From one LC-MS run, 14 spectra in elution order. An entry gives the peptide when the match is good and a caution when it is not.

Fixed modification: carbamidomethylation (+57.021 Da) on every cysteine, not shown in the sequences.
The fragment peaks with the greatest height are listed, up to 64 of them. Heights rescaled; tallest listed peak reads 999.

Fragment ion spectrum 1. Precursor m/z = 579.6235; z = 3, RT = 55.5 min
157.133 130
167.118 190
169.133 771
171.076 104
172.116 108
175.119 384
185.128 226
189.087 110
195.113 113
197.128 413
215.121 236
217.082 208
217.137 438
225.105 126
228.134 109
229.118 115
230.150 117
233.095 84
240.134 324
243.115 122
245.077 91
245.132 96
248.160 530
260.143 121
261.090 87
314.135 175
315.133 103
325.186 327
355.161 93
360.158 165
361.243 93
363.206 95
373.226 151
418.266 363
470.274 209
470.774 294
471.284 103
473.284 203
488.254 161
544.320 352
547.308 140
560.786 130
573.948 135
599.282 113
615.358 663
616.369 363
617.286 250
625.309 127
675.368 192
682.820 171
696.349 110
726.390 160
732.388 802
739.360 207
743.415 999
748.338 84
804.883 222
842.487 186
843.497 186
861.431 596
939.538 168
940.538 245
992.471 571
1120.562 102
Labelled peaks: 1120.562 -> y11 | 560.786 -> y11²⁺ | 245.132 -> b2 +MI | 360.158 -> b3 +D | 748.338 -> b6 +EKM | 599.282 -> b5-H2O | 217.137 -> a2 | 573.948 -> precursor-NH3³⁺
Top hit: MIDEKMEGGAEGLTKK [85%]
Modified residues: none
Chemical formula: C72H125N19O26S2
Precursor neutral mass: 1735.849 Da
Apparently also in the isolation window: TDPVQAAAQVR (2+, m/z 578.31): 175.119 -> y1 | 217.082 -> b2 | 314.135 -> b3 | 473.284 -> y4 | 544.320 -> y5 | 615.358 -> y6 | 743.415 -> y7 | 842.487 -> y8 | 939.538 -> y9

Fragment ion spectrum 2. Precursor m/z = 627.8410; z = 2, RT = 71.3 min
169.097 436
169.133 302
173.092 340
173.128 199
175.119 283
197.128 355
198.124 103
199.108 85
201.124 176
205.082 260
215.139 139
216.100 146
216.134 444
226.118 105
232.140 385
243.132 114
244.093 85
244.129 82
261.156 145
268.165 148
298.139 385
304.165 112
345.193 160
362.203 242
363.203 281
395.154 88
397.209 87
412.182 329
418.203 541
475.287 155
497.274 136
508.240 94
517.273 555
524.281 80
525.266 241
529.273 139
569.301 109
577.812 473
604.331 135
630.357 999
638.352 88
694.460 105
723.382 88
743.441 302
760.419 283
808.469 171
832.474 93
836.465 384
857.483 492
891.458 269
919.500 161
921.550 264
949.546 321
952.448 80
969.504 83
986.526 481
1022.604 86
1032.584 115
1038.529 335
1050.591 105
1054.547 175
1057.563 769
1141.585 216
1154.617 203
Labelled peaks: 205.082 -> y2 +AD | 1054.547 -> y10 | 1141.585 -> y11 +S | 201.124 -> b2 +IS | 529.273 -> b5 +GDR | 723.382 -> b7 +PP | 836.465 -> b8 +L | 949.546 -> b9 +L | 1050.591 -> b10 +T | 1032.584 -> b10-H2O | 173.128 -> a2 | 808.469 -> a8 | 921.550 -> a9 | 1022.604 -> a10
Top hit: ISGDRPPLLTAD [90%]
Modified residues: none
Chemical formula: C54H91N15O19
Precursor neutral mass: 1253.667 Da
Apparently also in the isolation window: VPAENILVGEGR (2+, m/z 627.35): 175.119 -> y1 | 197.128 -> b2 | 232.140 -> y2 | 268.165 -> b3 | 397.209 -> b4 | 418.203 -> y4 | 517.273 -> y5 | 630.357 -> y6 | 743.441 -> y7 | 857.483 -> y8 | 986.526 -> y9 | 1057.563 -> y10 | 1154.617 -> y11

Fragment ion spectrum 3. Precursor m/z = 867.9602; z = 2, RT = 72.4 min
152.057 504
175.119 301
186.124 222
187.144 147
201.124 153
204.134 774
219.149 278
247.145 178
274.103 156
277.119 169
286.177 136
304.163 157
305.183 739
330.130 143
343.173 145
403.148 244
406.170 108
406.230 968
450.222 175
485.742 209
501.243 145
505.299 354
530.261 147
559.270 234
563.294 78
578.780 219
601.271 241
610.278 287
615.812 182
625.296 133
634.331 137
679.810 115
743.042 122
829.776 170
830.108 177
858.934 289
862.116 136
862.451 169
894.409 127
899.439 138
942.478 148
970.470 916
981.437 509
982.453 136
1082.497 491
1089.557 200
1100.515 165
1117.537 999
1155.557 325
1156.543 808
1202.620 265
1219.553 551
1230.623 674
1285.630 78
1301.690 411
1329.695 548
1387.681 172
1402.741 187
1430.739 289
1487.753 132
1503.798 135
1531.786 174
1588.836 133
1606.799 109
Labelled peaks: 204.134 -> y2 +GK | 305.183 -> y3 +T | 406.230 -> y4 +T | 505.299 -> y5 +V | 343.173 -> b3 +RGE | 501.243 -> b5 +GT | 899.439 -> b10 | 450.222 -> b10²⁺ | 970.470 -> b11 +A | 485.742 -> b11²⁺ | 1117.537 -> b12 +F | 559.270 -> b12²⁺ | 1230.623 -> b13 +L | 615.812 -> b13²⁺ | 1329.695 -> b14 +V | 1430.739 -> b15 +T | 1531.786 -> b16 +T | 186.124 -> y2-H2O | 1100.515 -> b12-NH3 | 942.478 -> a11 | 1202.620 -> a13 | 1301.690 -> a14 | 1402.741 -> a15 | 1503.798 -> a16 | 201.124 -> internal VT
Top hit: RGEGTLGNGGAFLVTTGK [99%]
Modified residues: none
Chemical formula: C74H123N23O25
Precursor neutral mass: 1733.906 Da
Apparently also in the isolation window: TGDEIHTSMEAGPFSR (2+, m/z 867.89): 175.119 -> y1 | 274.103 -> b3 | 403.148 -> b4 | 563.294 -> y5 | 634.331 -> y6 | 894.409 -> y8 | 1082.497 -> y10 | 1219.553 -> y11

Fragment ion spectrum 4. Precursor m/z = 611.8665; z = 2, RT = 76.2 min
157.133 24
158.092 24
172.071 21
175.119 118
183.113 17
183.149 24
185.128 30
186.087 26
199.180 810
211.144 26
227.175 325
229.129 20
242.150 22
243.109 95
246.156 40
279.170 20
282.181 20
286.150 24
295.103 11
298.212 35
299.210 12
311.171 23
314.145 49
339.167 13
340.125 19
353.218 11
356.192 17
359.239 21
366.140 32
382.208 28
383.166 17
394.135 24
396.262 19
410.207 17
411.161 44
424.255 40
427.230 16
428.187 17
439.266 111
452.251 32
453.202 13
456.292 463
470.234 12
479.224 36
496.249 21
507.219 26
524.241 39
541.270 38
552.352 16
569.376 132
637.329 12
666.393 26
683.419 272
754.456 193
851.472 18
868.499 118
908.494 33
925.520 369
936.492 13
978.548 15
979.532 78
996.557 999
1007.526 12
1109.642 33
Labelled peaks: 175.119 -> y1 +R | 246.156 -> y2 +A | 359.239 -> y3 +L | 456.292 -> y4 +P | 569.376 -> y5 +L | 683.419 -> y6 +N | 754.456 -> y7 +A | 868.499 -> y8 +N | 925.520 -> y9 +G | 996.557 -> y10 +A | 1109.642 -> y11 +I | 227.175 -> b2 +LI | 298.212 -> b3 +A | 158.092 -> y1-NH3 | 229.129 -> y2-NH3 | 439.266 -> y4-NH3 | 552.352 -> y5-NH3 | 666.393 -> y6-NH3 | 851.472 -> y8-NH3 | 908.494 -> y9-NH3 | 979.532 -> y10-NH3 | 452.251 -> b5-NH3 | 637.329 -> b7-NH3 | 199.180 -> a2 | 157.133 -> internal IA-CO | 172.071 -> internal GN | 183.149 -> internal LP-CO | 185.128 -> internal IA | 186.087 -> internal NA | 211.144 -> internal LP | 242.150 -> internal IAG | 243.109 -> internal AGN | 282.181 -> internal PLA | 314.145 -> internal AGNA | 356.192 -> internal IAGN
Top hit: LIAGNANLPLAR [99%]
Modified residues: none
Chemical formula: C54H95N17O15
Precursor neutral mass: 1221.718 Da

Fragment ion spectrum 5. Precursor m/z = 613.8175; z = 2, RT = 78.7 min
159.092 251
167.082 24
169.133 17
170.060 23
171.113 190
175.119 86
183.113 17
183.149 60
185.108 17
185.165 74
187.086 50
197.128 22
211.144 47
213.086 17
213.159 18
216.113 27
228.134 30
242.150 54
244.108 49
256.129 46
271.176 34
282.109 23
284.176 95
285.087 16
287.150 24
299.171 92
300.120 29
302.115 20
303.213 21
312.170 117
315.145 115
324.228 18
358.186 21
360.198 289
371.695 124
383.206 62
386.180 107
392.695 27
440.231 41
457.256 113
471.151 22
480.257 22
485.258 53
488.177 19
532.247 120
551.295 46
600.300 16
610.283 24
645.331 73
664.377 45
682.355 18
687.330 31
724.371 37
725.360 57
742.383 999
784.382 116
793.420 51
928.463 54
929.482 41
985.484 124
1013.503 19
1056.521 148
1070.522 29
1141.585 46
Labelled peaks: 175.119 -> y1 +R | 360.198 -> y3 +GQ | 532.247 -> y5 +GD | 645.331 -> y6 +L | 742.383 -> y7 +P | 371.695 -> y7²⁺ | 928.463 -> y8 +W | 985.484 -> y9 +G | 1056.521 -> y10 +A | 171.113 -> b2 +AV | 242.150 -> b3 +A | 299.171 -> b4 +G | 724.371 -> y7-H2O | 725.360 -> y7-NH3 | 271.176 -> a4 | 183.149 -> internal PL-CO | 211.144 -> internal PL | 216.113 -> internal GW-CO | 228.134 -> internal VAG | 244.108 -> internal GW | 315.145 -> internal AGW | 159.092 -> imm. W
Top hit: AVAGWPLGDGQR [99%]
Modified residues: none
Chemical formula: C54H83N17O16
Precursor neutral mass: 1225.620 Da
Apparently also in the isolation window: GTGGYELAASFR (2+, m/z 614.80): 480.257 -> y4 | 551.295 -> y5 | 664.377 -> y6 | 793.420 -> y7 | 1013.503 -> y9 | 1070.522 -> y10

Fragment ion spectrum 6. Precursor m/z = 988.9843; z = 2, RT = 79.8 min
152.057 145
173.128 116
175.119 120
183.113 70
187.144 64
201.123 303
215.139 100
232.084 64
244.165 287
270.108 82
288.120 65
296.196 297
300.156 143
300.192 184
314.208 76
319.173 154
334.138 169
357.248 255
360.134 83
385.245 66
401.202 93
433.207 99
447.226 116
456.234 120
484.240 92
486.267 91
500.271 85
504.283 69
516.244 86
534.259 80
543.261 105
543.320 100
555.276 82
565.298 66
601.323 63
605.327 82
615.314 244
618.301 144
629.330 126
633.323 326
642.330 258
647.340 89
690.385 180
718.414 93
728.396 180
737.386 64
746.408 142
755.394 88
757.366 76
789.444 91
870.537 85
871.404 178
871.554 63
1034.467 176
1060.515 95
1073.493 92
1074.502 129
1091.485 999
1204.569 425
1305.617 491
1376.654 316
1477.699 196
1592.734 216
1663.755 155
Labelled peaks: 175.119 -> y1 +R | 319.173 -> y3 +GS | 456.234 -> y4 +H | 543.261 -> y5 +S | 642.330 -> y6 +V | 757.366 -> y7 +D | 871.404 -> y8 +N | 1034.467 -> y9 +Y | 1091.485 -> y10 +G | 1204.569 -> y11 +L | 1305.617 -> y12 +T | 1376.654 -> y13 +A | 1477.699 -> y14 +T | 1592.734 -> y15 +D | 1663.755 -> y16 +A | 201.123 -> b2 +VT | 314.208 -> b3 +I | 385.245 -> b4 +A | 500.271 -> b5 +D | 601.323 -> b6 +T | 183.113 -> b2-H2O | 296.196 -> b3-H2O | 755.394 -> b8-H2O | 173.128 -> a2 | 357.248 -> a4 | 187.144 -> internal TI-CO | 215.139 -> internal TI | 270.108 -> internal ADT-H2O | 288.120 -> internal ADT | 300.156 -> internal IAD | 401.202 -> internal TIAD
Top hit: VTIADTATLGYNDVSHGSR [99%]
Modified residues: none
Chemical formula: C83H133N25O31
Precursor neutral mass: 1975.954 Da

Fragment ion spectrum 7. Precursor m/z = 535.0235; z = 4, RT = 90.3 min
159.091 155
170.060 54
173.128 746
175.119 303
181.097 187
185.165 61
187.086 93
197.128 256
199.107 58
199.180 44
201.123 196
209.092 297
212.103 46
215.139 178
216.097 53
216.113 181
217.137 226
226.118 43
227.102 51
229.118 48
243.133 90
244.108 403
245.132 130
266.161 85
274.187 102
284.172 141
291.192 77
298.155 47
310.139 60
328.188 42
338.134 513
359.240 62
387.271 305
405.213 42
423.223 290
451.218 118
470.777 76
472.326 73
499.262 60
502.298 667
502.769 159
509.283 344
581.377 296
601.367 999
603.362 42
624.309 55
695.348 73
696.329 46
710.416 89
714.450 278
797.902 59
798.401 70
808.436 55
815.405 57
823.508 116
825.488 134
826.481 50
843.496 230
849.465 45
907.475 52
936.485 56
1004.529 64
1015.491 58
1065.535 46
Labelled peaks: 284.172 -> y2 +HK | 509.283 -> y4 +PQ | 624.309 -> y5 +D | 695.348 -> y6 +A | 808.436 -> y7 +L | 936.485 -> y8 +Q | 1065.535 -> y9 +E | 797.902 -> y13²⁺ | 201.123 -> b2 +TV | 266.161 -> y2-H2O | 173.128 -> a2 | 159.091 -> imm. W | 798.401 -> y13²⁺ 13C
Top hit: TVGWVSQWKEQLADPQHK [99%]
Modified residues: none
Chemical formula: C97H145N27O28
Precursor neutral mass: 2136.065 Da
Apparently also in the isolation window: EPEIVDLVR (2+, m/z 535.30): 175.119 -> y1 | 227.102 -> b2 | 274.187 -> y2 | 387.271 -> y3 | 502.298 -> y4 | 601.367 -> y5 | 714.450 -> y6 | 843.496 -> y7

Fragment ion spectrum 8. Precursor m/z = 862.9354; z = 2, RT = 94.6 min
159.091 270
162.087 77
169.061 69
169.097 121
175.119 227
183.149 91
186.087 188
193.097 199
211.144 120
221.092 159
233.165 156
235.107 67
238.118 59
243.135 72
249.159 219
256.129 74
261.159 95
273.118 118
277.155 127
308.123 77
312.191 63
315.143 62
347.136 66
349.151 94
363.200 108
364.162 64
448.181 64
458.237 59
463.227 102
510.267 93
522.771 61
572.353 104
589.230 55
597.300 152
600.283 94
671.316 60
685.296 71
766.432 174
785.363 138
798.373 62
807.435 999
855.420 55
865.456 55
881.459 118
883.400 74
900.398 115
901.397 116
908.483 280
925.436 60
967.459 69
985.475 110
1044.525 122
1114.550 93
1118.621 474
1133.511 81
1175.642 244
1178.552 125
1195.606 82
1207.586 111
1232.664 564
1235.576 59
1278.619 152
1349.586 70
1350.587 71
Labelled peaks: 175.119 -> y1 +R | 363.200 -> y3 +ST | 510.267 -> y4 +F | 597.300 -> y5 +S | 807.435 -> y7 +PL | 908.483 -> y8 +T | 1118.621 -> y10 +PL | 1175.642 -> y11 +G | 1232.664 -> y12 +G | 221.092 -> b2 +GY | 308.123 -> b3 +S | 347.136 -> b4-H2O | 901.397 -> b10-NH3 | 193.097 -> a2 | 183.149 -> internal PL-CO | 186.087 -> internal GQ | 211.144 -> internal PL | 235.107 -> internal SF | 273.118 -> internal SGQ | 312.191 -> internal PLT
Top hit: GYSGQGGPLTPLSFSTR [99%]
Modified residues: none
Chemical formula: C76H117N21O25
Precursor neutral mass: 1723.856 Da
Apparently also in the isolation window: LEAYHAQTAPLIAYYDGHGVLQR (3+, m/z 862.77): 243.135 -> b2 | 572.353 -> y5 | 766.432 -> y7 | 881.459 -> y8 | 985.475 -> b9 | 1044.525 -> y9 | 1195.606 -> b11 | 1207.586 -> y10 | 1278.619 -> y11

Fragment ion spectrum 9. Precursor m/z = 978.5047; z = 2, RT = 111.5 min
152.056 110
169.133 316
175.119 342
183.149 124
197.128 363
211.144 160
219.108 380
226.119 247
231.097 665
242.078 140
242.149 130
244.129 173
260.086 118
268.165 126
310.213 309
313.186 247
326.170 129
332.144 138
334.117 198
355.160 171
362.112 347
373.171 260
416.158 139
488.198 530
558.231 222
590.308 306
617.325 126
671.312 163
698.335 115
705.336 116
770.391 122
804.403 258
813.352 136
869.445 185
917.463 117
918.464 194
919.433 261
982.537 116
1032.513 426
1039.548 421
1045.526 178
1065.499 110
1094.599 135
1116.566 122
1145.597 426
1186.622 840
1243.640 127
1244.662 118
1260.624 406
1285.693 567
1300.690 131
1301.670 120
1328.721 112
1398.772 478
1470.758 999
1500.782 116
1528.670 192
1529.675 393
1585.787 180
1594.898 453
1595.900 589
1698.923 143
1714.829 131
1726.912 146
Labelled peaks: 231.097 -> y2 +PD | 332.144 -> y3 +T | 869.445 -> y8 | 982.537 -> y9 +I | 1039.548 -> y10 +G | 1186.622 -> y11 +F | 1285.693 -> y12 +V | 1398.772 -> y13 +L | 1594.898 -> y15 +PV | 362.112 -> b4 | 558.231 -> b6 +PV | 671.312 -> b7 +L | 770.391 -> b8 +V | 917.463 -> b9 +F | 1243.640 -> b12 +GIR | 334.117 -> a4 | 310.213 -> internal PVL | 1595.900 -> y15 13C
Top hit: SGGCPVLVFGIRPGNITPD [99%]
Modified residues: only the fixed ones
Chemical formula: C86H138N24O26S
Precursor neutral mass: 1954.995 Da
Apparently also in the isolation window: DKEDPIDILDVDNMAVR (2+, m/z 979.48): 175.119 -> y1 | 244.129 -> b2 | 373.171 -> b3 | 488.198 -> b4 | 590.308 -> y5 | 698.335 -> b6 | 705.336 -> y6 | 804.403 -> y7 | 919.433 -> y8 | 1032.513 -> y9 | 1145.597 -> y10 | 1260.624 -> y11 | 1470.758 -> y13 | 1585.787 -> y14 | 1714.829 -> y15

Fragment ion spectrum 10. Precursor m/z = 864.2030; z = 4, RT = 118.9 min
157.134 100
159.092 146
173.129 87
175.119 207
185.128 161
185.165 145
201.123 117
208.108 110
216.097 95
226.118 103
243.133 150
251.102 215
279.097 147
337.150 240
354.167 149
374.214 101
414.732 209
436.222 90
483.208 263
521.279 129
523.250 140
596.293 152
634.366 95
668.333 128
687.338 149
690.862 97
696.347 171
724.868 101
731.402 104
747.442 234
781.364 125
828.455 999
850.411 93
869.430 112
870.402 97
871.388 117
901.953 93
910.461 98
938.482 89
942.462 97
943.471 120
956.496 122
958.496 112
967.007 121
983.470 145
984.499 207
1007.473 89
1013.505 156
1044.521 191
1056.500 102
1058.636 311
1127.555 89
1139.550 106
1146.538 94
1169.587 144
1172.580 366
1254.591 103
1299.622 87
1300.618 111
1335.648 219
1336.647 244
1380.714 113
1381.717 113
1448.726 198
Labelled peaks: 175.119 -> y1 +R | 374.214 -> y4 +AAG | 521.279 -> y5 +F | 634.366 -> y6 +L | 828.455 -> y8 +GH | 414.732 -> y8²⁺ | 943.471 -> y9 +D | 1044.521 -> y10 +T | 1172.580 -> y12 +GA | 1335.648 -> y13 +Y | 668.333 -> y13²⁺ | 1448.726 -> y14 +L | 724.868 -> y14²⁺ | 910.461 -> y18²⁺ | 967.007 -> y19²⁺ +I | 226.118 -> b2 +QP | 901.953 -> y18-NH3²⁺ | 958.496 -> y19-NH3²⁺ | 208.108 -> b2-H2O | 337.150 -> b3-NH3 | 436.222 -> b4-NH3 | 523.250 -> b5-NH3 | 696.347 -> b13-NH3²⁺ | 173.129 -> internal TV-CO | 201.123 -> internal TV | 216.097 -> internal NT | 1336.647 -> y13 13C
Top hit: QPQVSPLKADENTIIGNTVLYGATDGHLFAAGR [90%]
Modified residues: none
Chemical formula: C152H241N43O49
Precursor neutral mass: 3452.783 Da

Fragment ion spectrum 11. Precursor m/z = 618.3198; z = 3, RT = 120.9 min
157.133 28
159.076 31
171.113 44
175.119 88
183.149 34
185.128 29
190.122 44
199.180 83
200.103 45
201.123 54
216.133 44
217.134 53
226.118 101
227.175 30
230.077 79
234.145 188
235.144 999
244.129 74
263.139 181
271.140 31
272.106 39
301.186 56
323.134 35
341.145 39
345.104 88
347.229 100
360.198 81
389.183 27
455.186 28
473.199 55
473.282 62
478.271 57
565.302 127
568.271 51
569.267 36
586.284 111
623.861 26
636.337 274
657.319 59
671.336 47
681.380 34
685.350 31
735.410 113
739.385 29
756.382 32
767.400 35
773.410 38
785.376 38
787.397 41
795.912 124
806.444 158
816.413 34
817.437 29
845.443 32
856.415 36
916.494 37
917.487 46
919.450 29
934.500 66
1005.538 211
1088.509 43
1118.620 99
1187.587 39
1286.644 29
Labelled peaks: 234.145 -> y2 +SK | 347.229 -> y3 +L | 478.271 -> y4 +M | 565.302 -> y5 +S | 636.337 -> y6 +A | 735.410 -> y7 +V | 806.444 -> y8 +A | 934.500 -> y9 +Q | 1005.538 -> y10 +A | 1118.620 -> y11 +I | 623.861 -> y12²⁺ +K | 681.380 -> y13²⁺ +D | 795.912 -> y15²⁺ +ND | 845.443 -> y16²⁺ +V | 263.139 -> b2 +YV | 919.450 -> b8 | 216.133 -> y2-H2O | 916.494 -> y9-H2O | 787.397 -> y15-NH3²⁺ | 235.144 -> a2 | 157.133 -> internal IA-CO | 159.076 -> internal AS | 171.113 -> internal AV | 185.128 -> internal IA | 200.103 -> internal AQ | 201.123 -> internal LS | 230.077 -> internal ND | 244.129 -> internal DK | 271.140 -> internal AQA | 345.104 -> internal NDD | 389.183 -> internal VASM | 473.199 -> internal NDDK
Top hit: YVNDDKIAQAVASMLSK [99%]
Modified residues: none
Chemical formula: C80H133N21O27S
Precursor neutral mass: 1851.938 Da
Apparently also in the isolation window: ILDPQVVGEEHYQVAR (3+, m/z 618.32): 175.119 -> y1 | 227.175 -> b2 | 473.282 -> y4 | 773.410 -> y6 | 1088.509 -> y9 | 1187.587 -> y10 | 1286.644 -> y11

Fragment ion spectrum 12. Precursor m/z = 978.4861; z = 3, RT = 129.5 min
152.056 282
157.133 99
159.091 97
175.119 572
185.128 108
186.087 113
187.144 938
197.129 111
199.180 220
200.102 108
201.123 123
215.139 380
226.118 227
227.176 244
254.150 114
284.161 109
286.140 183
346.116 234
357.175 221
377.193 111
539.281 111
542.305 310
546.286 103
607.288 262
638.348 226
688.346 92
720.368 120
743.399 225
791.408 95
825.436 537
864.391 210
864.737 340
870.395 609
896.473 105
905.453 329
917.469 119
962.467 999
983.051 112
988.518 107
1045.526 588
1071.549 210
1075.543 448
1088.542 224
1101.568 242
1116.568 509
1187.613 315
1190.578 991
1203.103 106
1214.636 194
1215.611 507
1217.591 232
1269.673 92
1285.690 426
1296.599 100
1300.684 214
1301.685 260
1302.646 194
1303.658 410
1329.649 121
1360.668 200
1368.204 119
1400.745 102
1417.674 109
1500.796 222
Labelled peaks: 175.119 -> y1 +R | 377.193 -> y3 +MA | 607.288 -> y5 +TE | 720.368 -> y6 +L | 791.408 -> y7 +A | 905.453 -> y8 +N | 962.467 -> y9 +G | 1075.543 -> y10 +I | 1190.578 -> y11 +D | 1303.658 -> y12 +I | 215.139 -> b2 +TI | 743.399 -> b7 | 1101.568 -> b10 +PFN | 1214.636 -> b11 +I | 1285.690 -> b12 +A | 197.129 -> b2-H2O | 284.161 -> b3-H2O | 187.144 -> a2 | 157.133 -> internal IA-CO | 185.128 -> internal IA | 186.087 -> internal GQ | 201.123 -> internal IS | 286.140 -> internal LDG | 346.116 -> internal CGQ | 357.175 -> internal QID
Top hit: TISLDGRPFNIACGQIDIGNALTEMAR [90%]
Modified residues: only the fixed ones
Chemical formula: C124H205N37O41S2
Precursor neutral mass: 2932.436 Da

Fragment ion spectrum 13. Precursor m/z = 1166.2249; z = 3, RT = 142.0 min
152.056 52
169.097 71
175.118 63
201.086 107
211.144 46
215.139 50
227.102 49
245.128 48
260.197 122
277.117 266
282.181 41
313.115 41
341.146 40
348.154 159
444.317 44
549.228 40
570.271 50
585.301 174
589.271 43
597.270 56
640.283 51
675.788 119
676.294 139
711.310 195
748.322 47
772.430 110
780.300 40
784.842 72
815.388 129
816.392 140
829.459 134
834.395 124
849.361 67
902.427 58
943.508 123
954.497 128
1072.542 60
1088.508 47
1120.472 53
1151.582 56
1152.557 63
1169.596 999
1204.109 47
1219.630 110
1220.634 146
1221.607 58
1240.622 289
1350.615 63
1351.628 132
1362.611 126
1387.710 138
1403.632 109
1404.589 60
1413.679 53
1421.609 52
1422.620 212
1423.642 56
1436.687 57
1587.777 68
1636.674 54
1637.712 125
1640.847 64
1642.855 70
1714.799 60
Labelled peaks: 260.197 -> y2 +IK | 444.317 -> y4 +AI | 772.430 -> y7 +PAC | 829.459 -> y8 +G | 943.508 -> y9 +N | 1072.542 -> y10 +E | 1169.596 -> y11 +P | 585.301 -> y11²⁺ | 1240.622 -> y12 +A | 1387.710 -> y13 +F | 1587.777 -> y15 +AE | 834.395 -> b7 | 1421.609 -> b13 | 1151.582 -> y11-H2O | 1152.557 -> y11-NH3 | 1436.687 -> y27-H2O²⁺ | 816.392 -> b7-H2O | 1404.589 -> b13-NH3 | 215.139 -> a2 | 169.097 -> internal AP | 201.086 -> internal AE | 227.102 -> internal PE | 277.117 -> internal FE | 341.146 -> internal PEN | 348.154 -> internal AFE
Top hit: ELSYNNINDTDAAFELVAEFAPENGPACAIIK [90%]
Modified residues: only the fixed ones
Chemical formula: C154H234N38O53S
Precursor neutral mass: 3495.653 Da

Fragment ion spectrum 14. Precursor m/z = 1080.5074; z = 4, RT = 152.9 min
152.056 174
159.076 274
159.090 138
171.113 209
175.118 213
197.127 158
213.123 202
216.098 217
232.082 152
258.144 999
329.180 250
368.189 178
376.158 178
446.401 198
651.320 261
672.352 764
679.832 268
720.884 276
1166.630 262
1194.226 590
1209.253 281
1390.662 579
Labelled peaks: 672.352 -> y6 | 651.320 -> y12²⁺ | 679.832 -> y13²⁺ +G | 159.076 -> b2 +SA | 258.144 -> b3 +V | 329.180 -> b4 +A | 171.113 -> internal AV | 216.098 -> internal SQ | 376.158 -> internal FNN | 159.090 -> imm. W
Top hit: SAVAQNGIFNNISQLWNHNQFWEMMGPGESKMPGELEK [60%]
Precursor neutral mass: 4318.000 Da

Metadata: Species listed for the study: Alteromonas macleodii and Ruegeria pomeroyi DSS-3. The sample: strain: DSS-3; material: cells; medium: glucose + acetate. Digestion protease: trypsin. Data acquired on Orbitrap Fusion.